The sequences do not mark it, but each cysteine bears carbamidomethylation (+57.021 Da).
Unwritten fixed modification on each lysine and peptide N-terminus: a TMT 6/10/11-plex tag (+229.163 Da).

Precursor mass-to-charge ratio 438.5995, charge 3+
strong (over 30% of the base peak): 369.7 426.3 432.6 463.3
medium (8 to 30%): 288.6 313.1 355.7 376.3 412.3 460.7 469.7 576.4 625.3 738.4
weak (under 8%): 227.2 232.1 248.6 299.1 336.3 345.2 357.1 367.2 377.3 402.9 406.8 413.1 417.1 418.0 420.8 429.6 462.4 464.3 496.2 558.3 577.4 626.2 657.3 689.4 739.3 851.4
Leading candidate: HEELLSK - almost certain
Modified residues: only the fixed ones
Calculated monoisotopic mass: 1312.7756 Da
Error: +0.8 ppm
Share of listed intensity explained: 89%
Cleavages seen: 5 of 6
Precursor neutral mass: 1312.777 Da
Peak annotations: 369.7 b4 2+, 463.3 y2, 426.3 b5 2+, 432.6 parent-H2O 3+, 738.4 b4, 376.3 y1, 576.4 y3, 469.7 b6 2+, 313.1 b3 2+, 625.3 b3, 460.7 b6-H2O 2+, 288.6 y3 2+, 464.3 y2 M+1, 367.2 b1, 336.3 y4-H2O 2+, 739.3 b4 M+1, 345.2 y4 2+, 689.4 y4, 232.1 y2 2+, 577.4 y3 M+1, 377.3 y1 M+1, 626.2 b3 M+1

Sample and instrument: The sample under study is from Homo sapiens. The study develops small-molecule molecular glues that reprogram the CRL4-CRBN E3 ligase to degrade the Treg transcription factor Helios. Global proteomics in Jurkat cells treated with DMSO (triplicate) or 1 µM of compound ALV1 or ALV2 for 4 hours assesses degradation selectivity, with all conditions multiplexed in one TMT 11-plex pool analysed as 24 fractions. The sample: run type: fraction series; strain: Jurkat; material: cells; health: T-cell acute lymphoblastic leukemia cell line; time: 4 hours; tmt channels: vehicle (DMSO) x3, ALV1 1 µM, ALV2 1 µM; fraction: 2. Digestion protease: trypsin. Precursors were fragmented using CID; instrument: Orbitrap Fusion Lumos. Fragment m/z values are accurate only to about 0.5.